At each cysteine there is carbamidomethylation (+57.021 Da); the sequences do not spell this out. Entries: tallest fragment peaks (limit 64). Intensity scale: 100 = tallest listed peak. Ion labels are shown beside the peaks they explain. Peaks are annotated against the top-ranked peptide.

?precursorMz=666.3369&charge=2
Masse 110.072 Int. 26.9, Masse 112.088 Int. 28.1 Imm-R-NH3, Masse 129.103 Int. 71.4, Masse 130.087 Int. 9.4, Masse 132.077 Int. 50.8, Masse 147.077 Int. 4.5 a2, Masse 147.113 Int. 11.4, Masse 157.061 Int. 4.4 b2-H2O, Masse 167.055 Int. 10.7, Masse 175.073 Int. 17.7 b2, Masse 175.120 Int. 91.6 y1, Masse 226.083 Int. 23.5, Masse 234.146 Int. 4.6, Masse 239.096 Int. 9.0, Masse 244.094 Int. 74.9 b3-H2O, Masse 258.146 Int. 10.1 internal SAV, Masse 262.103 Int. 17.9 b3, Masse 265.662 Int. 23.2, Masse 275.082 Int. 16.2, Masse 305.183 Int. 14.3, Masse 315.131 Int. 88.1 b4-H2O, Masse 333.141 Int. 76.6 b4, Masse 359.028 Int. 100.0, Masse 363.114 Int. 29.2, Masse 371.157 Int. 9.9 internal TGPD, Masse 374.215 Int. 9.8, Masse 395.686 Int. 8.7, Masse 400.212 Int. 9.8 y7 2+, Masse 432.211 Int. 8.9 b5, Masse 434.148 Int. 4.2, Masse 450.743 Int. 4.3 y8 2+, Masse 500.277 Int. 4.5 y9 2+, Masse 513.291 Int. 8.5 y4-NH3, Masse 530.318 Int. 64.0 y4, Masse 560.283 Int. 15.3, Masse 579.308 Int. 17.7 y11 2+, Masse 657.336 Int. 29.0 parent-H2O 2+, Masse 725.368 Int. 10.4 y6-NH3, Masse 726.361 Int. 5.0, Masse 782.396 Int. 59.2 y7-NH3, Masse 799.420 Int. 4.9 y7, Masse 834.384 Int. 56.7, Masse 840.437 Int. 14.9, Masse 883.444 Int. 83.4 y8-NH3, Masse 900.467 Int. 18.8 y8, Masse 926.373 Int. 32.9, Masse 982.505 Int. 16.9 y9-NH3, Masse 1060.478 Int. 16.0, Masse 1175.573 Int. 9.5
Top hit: SSSAVTGPDAQRR, 0.99
PTMs: none
Chemical formula: C52H90N20O21
Precursor mass error: +0.2 ppm
Bond coverage: 7 of 12
Order taken from the database: G7-D9, A10-R12

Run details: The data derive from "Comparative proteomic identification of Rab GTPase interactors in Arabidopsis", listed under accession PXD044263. Taxonomy: Arabidopsis thaliana. Sample conditions: strain: Col-0; material: roots; treatment: naphthyl acetic acid; dose: 5 µM; time: 3 days after treatment (17 days growth); medium: 0.3x Murashige and Skoog, 1% sucrose, liquid; extract: anti-GFP co-immunoprecipitation of crosslinked microsomes. The proteins were cleaved with trypsin. The instrument was Q Exactive.